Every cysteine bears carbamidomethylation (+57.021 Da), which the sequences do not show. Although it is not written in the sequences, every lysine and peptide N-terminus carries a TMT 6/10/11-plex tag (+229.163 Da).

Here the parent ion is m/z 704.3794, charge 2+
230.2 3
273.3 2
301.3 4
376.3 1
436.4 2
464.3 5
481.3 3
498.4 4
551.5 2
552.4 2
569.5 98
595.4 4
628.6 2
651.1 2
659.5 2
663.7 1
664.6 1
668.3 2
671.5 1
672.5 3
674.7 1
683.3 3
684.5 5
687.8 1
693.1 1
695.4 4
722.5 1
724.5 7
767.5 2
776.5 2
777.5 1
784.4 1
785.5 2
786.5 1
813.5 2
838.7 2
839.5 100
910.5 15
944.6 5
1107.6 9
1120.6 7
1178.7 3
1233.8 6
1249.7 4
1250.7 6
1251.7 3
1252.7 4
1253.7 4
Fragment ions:
498.4  y_4
569.5  y_5 +A
684.5  y_6 +D
813.5  y_7 +E
944.6  y_8 +M
1107.6  y_9 +Y
301.3  b_1 +A
464.3  b_2 +Y
595.4  b_3 +M
724.5  b_4 +E
839.5  b_5 +D
910.5  b_6 +A
1120.6  b_8 +PL
1233.8  b_9 +L
481.3  y_4-NH3
551.5  y_5-H2O
552.4  y_5-NH3
273.3  a_1
436.4  a_2
695.4  p-H2O 2+
First choice: AYMEDAPLLR
Confidence: 0.99
Alternatives: none found
Modifications: only the fixed ones
Precursor mass error: +0.8 ppm
Matched intensity: 82%
Source protein: Tuberin (TSC2, P49815)
Location: 284-293
Species: Homo sapiens
Order not fixed by the main ion series: P7-L8

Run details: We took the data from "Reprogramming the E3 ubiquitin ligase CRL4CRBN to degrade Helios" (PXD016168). Derived from Homo sapiens. Conditions of this sample: run type: fraction series; strain: Jurkat; material: cells; health: T-cell acute lymphoblastic leukemia cell line; time: 4 hours; tmt channels: vehicle (DMSO) x3, ALV1 1 µM, ALV2 1 µM; fraction: 16. The protein sample was treated with trypsin for digestion. Data were collected with CID fragmentation on Orbitrap Fusion Lumos. The fragment scans are low resolution (about ±0.5 m/z).